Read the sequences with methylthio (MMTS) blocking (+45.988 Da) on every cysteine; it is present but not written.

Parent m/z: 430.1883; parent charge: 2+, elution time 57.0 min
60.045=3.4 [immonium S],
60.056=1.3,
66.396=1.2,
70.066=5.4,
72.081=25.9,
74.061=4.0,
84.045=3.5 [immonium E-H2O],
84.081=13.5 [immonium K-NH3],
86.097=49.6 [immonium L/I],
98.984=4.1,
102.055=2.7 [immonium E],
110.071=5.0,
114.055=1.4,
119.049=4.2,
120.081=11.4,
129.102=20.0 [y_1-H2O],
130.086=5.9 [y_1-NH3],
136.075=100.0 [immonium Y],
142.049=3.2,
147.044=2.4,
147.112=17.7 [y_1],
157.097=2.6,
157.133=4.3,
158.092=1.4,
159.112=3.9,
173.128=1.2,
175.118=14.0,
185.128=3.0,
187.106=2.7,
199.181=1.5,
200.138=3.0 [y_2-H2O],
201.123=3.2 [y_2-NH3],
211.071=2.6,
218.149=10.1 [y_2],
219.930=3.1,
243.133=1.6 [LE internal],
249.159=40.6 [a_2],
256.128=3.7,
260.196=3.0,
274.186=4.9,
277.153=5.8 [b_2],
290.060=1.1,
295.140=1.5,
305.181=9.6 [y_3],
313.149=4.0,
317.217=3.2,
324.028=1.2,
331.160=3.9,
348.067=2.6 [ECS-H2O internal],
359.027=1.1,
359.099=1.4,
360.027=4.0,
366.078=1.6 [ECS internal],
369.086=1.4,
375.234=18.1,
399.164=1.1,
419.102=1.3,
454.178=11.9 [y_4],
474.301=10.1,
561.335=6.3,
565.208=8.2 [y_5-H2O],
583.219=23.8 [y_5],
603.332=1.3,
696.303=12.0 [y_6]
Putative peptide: YLECSAK (0.99)
Modified residues: only the fixed ones
Calculated monoisotopic mass: 858.3616 Da
Explained intensity: 66%
Backbone bonds with an ion: 6 of 6
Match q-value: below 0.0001
Observed mass: 858.362 Da
Residues whose order the peaks leave open: none

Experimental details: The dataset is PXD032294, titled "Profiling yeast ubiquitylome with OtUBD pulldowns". The sample was sourced from Saccharomyces cerevisiae. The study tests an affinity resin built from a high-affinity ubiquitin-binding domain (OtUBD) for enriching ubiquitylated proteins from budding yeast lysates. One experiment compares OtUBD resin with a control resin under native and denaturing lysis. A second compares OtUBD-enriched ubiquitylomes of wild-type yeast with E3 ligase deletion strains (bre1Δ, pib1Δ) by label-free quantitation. Proteolysis was carried out with trypsin. Instrument for these spectra: Q Exactive.